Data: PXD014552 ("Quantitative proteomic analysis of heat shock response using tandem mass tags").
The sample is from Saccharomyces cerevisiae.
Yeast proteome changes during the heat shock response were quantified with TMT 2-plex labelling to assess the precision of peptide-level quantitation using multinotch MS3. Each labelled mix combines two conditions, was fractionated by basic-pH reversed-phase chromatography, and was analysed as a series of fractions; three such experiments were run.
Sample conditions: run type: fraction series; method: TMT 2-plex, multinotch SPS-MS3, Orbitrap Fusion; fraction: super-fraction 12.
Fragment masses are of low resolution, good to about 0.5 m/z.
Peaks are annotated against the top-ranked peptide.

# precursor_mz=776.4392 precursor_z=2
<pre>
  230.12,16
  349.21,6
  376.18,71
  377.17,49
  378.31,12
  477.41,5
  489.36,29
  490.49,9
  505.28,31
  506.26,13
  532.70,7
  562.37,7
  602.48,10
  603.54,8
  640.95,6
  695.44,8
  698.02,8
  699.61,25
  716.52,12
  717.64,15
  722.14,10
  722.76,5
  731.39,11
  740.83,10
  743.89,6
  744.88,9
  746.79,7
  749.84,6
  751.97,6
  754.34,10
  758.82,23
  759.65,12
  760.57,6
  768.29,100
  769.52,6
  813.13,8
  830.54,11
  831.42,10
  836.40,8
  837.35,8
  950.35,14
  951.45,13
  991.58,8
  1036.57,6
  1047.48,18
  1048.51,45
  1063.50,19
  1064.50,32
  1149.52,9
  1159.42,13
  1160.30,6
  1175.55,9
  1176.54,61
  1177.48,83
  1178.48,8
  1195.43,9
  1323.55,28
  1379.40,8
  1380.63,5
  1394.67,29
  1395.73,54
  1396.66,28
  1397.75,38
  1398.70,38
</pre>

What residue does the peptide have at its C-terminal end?
K = lysine.

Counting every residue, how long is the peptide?
Its length is 9 residues.

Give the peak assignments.
y1 +K[TMT6plex] 376.18, y2 +I 489.36, y3 +L 602.48, y4 +N 716.52, y5 +N 830.54, y7 +GC[Carbamidomethyl] 1047.48, y8 +Q 1175.55, b2 +[TMT6plex]-FQ 505.28, b3 +G 562.37, b4 +C[Carbamidomethyl] 722.14, b5 +N 836.40, b6 +N 950.35, b7 +L 1063.50, b8 +I 1176.54, b8-NH3 1159.42, a1 349.21, p-NH3^2 768.29, y2 M+1 490.49, b2 M+1 506.26, b8-NH3 M+1 1160.30

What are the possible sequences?
[TMT6plex]-FQGC[Carbamidomethyl]NNLIK[TMT6plex], firm

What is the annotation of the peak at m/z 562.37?
The peak at m/z 562.37 is assigned to b3, which represents the first 3 residues (FQG), charge 1+.

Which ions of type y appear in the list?
y1, y2, y3, y4, y5, y7 and y8.

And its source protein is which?
Actin-like protein ARP9 (ARP9, Q05123), residues 299 to 307.

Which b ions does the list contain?
b2, b3, b4, b5, b6, b7 and b8.